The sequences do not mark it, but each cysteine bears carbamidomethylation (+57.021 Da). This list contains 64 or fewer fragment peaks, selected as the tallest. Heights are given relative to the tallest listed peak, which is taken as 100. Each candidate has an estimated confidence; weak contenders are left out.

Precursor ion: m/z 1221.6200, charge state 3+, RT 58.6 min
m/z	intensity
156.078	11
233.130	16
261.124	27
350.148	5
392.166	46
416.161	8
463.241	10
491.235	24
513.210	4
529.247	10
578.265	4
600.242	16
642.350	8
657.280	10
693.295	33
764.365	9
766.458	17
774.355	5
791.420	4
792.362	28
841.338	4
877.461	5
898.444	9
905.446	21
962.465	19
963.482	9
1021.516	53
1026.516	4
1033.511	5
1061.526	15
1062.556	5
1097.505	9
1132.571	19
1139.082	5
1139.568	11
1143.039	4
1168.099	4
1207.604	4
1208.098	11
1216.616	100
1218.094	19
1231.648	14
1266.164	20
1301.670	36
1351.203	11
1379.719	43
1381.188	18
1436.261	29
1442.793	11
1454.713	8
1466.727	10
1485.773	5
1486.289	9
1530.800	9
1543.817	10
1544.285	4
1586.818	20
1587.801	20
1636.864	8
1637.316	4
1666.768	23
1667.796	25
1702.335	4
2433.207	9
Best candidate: PYMVSDVLGVAVPAGPLTTKPDYAGHQLQQIMEH
Confidence: 0.99
Modified residues: none | Mass error: +3.0 ppm | Organism: Homo sapiens | Neutral mass: 3661.838 Da
Explained peaks: 156.078 -> y1, 416.161 -> y3, 529.247 -> y4, 898.444 -> y7, 1026.516 -> y8, 1454.713 -> y12, 1666.768 -> y14, 1168.099 -> y21++, 1216.616 -> y22++, 1266.164 -> y23++, 1301.670 -> y24++, 1351.203 -> y25++, 1379.719 -> y26++, 1436.261 -> y27++, 1485.773 -> y28++, 1586.818 -> y30++, 261.124 -> b2, 392.166 -> b3, 491.235 -> b4, 578.265 -> b5, 693.295 -> b6, 792.362 -> b7, 905.446 -> b8, 962.465 -> b9, 1061.526 -> b10, 1132.571 -> b11, 1231.648 -> b12, 1207.604 -> y22-H2O++, 1208.098 -> y22-NH3++, 774.355 -> b7-H2O, 233.130 -> a2, 463.241 -> a4, 764.365 -> a7

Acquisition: Sample species: Homo sapiens. Acquired with HCD fragmentation.